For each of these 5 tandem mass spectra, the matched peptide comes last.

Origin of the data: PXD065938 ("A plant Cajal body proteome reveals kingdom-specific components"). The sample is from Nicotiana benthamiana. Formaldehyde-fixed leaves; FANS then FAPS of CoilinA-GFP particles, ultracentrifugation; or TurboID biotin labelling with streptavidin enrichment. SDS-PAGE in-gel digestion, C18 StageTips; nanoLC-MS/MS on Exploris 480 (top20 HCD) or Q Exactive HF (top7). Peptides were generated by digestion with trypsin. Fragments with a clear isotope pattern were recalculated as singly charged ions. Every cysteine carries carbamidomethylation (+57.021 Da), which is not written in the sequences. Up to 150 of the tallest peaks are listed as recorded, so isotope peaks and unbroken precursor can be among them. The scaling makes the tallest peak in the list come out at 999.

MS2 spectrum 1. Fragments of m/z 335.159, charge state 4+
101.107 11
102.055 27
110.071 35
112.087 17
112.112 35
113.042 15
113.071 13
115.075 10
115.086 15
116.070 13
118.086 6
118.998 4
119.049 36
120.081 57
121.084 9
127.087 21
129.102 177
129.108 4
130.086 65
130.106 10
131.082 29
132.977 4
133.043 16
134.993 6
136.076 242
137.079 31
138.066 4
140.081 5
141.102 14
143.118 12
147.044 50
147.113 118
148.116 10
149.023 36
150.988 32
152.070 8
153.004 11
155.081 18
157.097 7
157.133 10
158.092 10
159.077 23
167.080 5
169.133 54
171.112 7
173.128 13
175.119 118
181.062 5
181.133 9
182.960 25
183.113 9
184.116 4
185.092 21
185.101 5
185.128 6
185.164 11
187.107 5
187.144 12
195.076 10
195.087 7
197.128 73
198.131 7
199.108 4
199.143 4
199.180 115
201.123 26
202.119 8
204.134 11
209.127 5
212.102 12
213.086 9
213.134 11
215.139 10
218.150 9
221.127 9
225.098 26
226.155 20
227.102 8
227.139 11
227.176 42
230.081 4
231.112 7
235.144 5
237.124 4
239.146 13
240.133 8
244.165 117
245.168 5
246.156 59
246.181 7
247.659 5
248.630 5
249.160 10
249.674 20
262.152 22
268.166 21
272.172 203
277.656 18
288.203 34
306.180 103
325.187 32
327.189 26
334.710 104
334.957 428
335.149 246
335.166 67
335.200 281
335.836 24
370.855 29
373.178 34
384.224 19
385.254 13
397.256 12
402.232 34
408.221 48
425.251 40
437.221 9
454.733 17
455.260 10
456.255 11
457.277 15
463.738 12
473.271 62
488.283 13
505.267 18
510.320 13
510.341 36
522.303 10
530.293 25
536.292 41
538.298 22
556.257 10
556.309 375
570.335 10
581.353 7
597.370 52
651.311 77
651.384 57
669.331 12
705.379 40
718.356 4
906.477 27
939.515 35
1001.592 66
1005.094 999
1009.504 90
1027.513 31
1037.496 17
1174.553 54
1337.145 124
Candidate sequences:
- YM[Oxidation]TEKDEHIR (99%)
Fragment assignments: 101.11 immonium K; 102.06 immonium E; 110.07 immonium H; 112.09 immonium R-NH3; 136.08 immonium Y; 137.08 immonium Y+i; 158.09 y1-NH3; 175.12 y1; 213.13 y3²⁺; 277.66 y4²⁺; 288.20 y2; 454.73 y7-H2O²⁺; 463.74 y7²⁺; 536.29 y4-H2O; 669.33 y5; 1009.50 y8-H2O; 1027.51 y8; 1174.55 y9

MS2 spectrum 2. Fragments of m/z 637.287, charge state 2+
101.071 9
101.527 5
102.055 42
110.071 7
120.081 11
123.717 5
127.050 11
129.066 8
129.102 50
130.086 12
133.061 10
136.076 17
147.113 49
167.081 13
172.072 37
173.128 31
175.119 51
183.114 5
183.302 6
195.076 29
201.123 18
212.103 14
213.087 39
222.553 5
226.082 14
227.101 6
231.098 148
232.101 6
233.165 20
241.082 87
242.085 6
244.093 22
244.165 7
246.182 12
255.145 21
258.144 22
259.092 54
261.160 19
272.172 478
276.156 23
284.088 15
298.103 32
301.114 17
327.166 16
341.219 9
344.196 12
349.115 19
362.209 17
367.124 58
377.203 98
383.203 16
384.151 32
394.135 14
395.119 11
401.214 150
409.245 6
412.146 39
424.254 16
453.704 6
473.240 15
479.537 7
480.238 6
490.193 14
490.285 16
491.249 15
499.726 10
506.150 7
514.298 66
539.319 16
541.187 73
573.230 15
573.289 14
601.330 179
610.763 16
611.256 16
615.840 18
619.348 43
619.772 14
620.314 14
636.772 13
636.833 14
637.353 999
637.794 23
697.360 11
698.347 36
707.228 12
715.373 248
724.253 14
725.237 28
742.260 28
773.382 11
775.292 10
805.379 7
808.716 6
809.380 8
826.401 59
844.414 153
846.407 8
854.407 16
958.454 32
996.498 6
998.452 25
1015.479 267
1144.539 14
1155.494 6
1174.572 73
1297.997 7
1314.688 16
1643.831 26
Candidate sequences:
- EEGNENSLEPR (99%)
Fragment assignments: 102.06 a1; 172.07 internal GN; 173.13 internal SL-CO; 175.12 y1; 183.11 internal SL-H2O; 201.12 internal SL; 226.08 internal NE-H2O; 227.10 internal EP; 231.10 a2; 232.10 a2+i; 241.08 b2-H2O; 242.09 b2-H2O+i; 244.09 internal NE; 255.15 y2-NH3; 259.09 b2; 272.17 y2; 298.10 b3-H2O; 301.11 internal EGN; 383.20 y3-H2O; 401.21 y3; 412.15 b4-H2O; 499.73 y9-NH3²⁺; 514.30 y4; 541.19 b5-H2O; 601.33 y5; 697.36 y6-H2O; 698.35 y6-NH3; 715.37 y6; 742.26 b7-H2O; 826.40 y7-H2O; 844.41 y7; 958.45 y8; 998.45 y9-NH3; 1015.48 y9

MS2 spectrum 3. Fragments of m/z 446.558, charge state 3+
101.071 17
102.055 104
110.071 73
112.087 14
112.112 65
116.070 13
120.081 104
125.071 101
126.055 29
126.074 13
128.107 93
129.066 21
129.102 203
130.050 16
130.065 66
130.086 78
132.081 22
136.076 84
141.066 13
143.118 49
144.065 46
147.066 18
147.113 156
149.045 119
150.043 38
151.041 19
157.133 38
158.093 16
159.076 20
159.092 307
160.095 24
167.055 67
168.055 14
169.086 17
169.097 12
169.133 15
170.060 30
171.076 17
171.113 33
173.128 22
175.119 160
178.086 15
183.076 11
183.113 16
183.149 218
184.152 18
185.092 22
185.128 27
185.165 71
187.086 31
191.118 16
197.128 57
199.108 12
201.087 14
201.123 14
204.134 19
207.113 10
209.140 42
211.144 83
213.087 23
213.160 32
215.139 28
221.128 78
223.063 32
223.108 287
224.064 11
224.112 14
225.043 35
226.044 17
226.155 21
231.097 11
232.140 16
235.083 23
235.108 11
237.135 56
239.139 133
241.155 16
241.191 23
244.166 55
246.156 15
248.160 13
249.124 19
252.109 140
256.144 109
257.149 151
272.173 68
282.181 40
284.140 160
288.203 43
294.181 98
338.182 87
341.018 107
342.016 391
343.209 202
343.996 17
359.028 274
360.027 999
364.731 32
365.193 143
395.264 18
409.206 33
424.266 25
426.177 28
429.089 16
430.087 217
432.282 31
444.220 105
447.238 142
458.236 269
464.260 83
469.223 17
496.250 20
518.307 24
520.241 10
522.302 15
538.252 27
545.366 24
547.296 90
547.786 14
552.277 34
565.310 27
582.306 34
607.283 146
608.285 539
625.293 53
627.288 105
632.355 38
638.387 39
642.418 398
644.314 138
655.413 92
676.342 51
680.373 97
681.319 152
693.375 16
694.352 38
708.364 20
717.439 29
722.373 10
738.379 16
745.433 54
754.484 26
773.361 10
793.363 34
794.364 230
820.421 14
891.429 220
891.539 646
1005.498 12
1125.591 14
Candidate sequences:
- NHIVTEWDAPR (99%)
Fragment assignments: 102.06 immonium E; 110.07 immonium H; 112.09 immonium R-NH3; 158.09 y1-NH3; 159.09 immonium W; 160.10 immonium W+i; 175.12 y1; 235.08 b2-NH3; 252.11 b2; 272.17 y2; 343.21 y3; 365.19 b3; 458.24 y4; 464.26 b4; 547.30 b5-H2O; 565.31 b5; 627.29 y5-NH3; 644.31 y5; 676.34 b6-H2O; 694.35 b6; 773.36 y6

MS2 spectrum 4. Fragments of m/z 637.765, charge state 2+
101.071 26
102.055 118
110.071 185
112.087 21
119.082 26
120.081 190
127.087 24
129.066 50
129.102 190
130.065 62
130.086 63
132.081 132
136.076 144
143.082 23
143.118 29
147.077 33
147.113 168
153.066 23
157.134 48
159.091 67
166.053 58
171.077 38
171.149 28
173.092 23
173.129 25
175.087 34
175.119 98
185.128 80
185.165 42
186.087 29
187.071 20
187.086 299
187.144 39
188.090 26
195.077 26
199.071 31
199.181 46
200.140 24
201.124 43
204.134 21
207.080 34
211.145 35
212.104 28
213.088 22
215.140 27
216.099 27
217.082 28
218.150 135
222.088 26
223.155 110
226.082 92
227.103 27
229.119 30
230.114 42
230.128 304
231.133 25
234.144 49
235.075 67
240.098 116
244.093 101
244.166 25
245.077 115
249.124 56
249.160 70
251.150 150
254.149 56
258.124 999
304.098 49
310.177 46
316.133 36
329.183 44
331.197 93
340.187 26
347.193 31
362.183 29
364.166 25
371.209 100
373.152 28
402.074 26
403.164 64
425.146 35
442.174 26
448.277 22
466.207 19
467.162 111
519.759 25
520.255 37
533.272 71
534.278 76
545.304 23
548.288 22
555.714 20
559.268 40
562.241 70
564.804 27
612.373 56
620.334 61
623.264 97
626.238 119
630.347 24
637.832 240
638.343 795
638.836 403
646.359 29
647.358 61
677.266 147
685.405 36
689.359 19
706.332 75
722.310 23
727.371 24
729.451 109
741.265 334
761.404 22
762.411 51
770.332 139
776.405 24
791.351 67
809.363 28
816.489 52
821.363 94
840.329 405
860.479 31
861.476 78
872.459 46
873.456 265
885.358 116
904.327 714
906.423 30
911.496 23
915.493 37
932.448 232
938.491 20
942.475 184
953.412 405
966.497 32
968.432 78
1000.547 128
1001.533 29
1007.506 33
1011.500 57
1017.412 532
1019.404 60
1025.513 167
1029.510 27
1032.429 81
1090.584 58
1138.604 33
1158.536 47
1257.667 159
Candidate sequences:
- AWLYDCM[Oxidation]GSR (98%)
Fragment assignments: 112.09 immonium R-NH3; 136.08 immonium Y; 159.09 immonium W; 175.12 y1; 230.13 a2; 231.13 a2+i; 258.12 b2; 371.21 b3; 466.21 y4; 562.24 y5-CH4SO; 626.24 y5; 677.27 y6-CH4SO; 741.27 y6; 840.33 y7-CH4SO; 904.33 y7; 953.41 y8-CH4SO; 1017.41 y8

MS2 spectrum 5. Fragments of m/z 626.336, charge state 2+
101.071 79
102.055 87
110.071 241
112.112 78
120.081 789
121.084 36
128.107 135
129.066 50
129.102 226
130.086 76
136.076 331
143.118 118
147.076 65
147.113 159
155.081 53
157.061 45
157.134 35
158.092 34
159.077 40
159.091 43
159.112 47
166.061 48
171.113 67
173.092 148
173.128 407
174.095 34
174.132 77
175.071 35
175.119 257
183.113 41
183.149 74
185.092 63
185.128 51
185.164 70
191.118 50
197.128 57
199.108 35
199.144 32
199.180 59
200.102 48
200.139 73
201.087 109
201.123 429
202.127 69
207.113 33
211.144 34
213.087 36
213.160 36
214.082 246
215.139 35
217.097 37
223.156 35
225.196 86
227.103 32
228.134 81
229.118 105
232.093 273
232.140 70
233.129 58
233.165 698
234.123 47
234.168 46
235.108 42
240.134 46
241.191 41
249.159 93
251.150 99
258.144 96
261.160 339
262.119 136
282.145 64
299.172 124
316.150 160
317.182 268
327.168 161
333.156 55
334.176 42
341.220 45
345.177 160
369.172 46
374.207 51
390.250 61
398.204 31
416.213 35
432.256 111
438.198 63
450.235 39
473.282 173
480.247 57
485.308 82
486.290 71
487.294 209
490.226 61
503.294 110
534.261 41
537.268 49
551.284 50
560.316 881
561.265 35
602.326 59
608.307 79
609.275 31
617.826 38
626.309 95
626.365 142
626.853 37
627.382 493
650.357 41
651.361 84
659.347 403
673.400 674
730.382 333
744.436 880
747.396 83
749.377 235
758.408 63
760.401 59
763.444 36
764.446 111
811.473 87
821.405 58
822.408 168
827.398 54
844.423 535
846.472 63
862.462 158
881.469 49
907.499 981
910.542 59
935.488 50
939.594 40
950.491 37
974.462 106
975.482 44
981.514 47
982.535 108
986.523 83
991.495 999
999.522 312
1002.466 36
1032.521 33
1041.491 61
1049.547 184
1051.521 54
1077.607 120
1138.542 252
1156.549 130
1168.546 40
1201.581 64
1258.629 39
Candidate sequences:
- SSGLYALGASIGR (99%)
Fragment assignments: 136.08 immonium Y; 147.08 a2; 157.06 b2-H2O; 158.09 y1-NH3; 175.07 b2; 175.12 y1; 214.08 b3-H2O; 232.09 b3; 232.14 y2; 240.13 internal SGL-H2O; 258.14 internal SGL; 317.18 a4; 327.17 b4-H2O; 334.18 internal GLY; 345.18 b4; 432.26 y4; 490.23 b5-H2O; 503.29 y5; 560.32 y6; 561.27 b6-H2O; 617.83 parent-NH3²⁺; 673.40 y7; 744.44 y8; 749.38 b8; 907.50 y9; 1077.61 y11